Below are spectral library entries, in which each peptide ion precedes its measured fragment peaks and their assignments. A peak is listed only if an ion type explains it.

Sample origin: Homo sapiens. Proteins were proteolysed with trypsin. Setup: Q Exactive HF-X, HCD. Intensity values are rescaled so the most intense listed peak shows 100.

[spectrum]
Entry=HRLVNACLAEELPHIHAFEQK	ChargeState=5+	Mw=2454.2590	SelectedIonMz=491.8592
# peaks
258.1414: 12 [y2-NH3]
275.1702: 12 [y2]
310.6853: 13 [b5²⁺]
346.2026: 35 [b6²⁺]
369.5286: 19 [y9³⁺]
397.7074: 73 [b7²⁺]
454.2497: 66 [b8²⁺]
483.3056: 23 [internal RLVN]
489.7674: 54 [b9²⁺]
505.2632: 30 [y8²⁺]
551.2847: 14 [y4]
553.7896: 89 [y9²⁺]
554.2903: 100 [b10²⁺]
610.3280: 10 [y10²⁺]
618.8113: 22 [b11²⁺]
622.3188: 14 [y5]
759.3768: 27 [y6]
794.4116: 34 [b7]
872.4569: 21 [y7]
907.4966: 12 [b8]
978.5216: 11 [b9]
1107.5697: 13 [b10]
Probability correct: 99%

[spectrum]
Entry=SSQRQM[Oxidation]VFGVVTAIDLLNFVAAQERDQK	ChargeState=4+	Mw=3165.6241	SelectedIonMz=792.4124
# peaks
258.1442: 14 [y2-NH3]
275.1731: 25 [y2]
304.1635: 14 [internal VFG]
367.6655: 17 [b6²⁺]
417.1977: 20 [b7²⁺]
519.2435: 39 [b9²⁺]
568.7809: 33 [b10²⁺]
734.3247: 18 [b6]
766.4097: 23 [y13²⁺]
803.3958: 18 [y6]
805.3922: 12 [a7]
823.9293: 50 [y14²⁺]
833.3915: 33 [b7]
874.4331: 24 [y7]
880.4673: 61 [y15²⁺]
915.9838: 47 [y16²⁺]
945.4710: 50 [y8]
966.5155: 100 [y17²⁺]
980.4507: 32 [b8]
1016.0461: 45 [y18²⁺]
1037.4757: 47 [b9]
1044.5417: 29 [y9]
1094.0817: 18 [y20²⁺]
1136.5518: 43 [b10]
1191.5989: 19 [y10]
1235.6116: 13 [b11]
1305.6407: 33 [y11]
1418.7241: 14 [y12]
1419.7238: 14 [y12 isotope]
Probability correct: 99%

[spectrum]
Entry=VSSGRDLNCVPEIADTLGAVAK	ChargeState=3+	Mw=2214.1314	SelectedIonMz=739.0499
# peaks
159.1128: 14 [y3²⁺]
187.1071: 13 [b2]
199.1075: 30 [internal PE-CO]
201.1236: 12 [y2-NH3]
218.1497: 19 [y2]
227.1020: 80 [internal PE]
340.1854: 25 [internal PEI]
445.2764: 23 [y5]
466.7170: 21 [b9²⁺]
526.2460: 14 [internal PEIAD]
592.8284: 59 [y12²⁺]
659.4122: 18 [y7]
774.4332: 37 [y8]
829.4182: 12 [b8]
845.4728: 54 [y9]
904.4301: 22 [a9]
932.4240: 85 [b9]
958.5554: 37 [y10]
1003.4962: 56 [a10]
1031.4918: 100 [b10]
1087.6031: 18 [y11]
1184.6505: 95 [y12]
1257.5857: 13 [b12]
Probability correct: 99%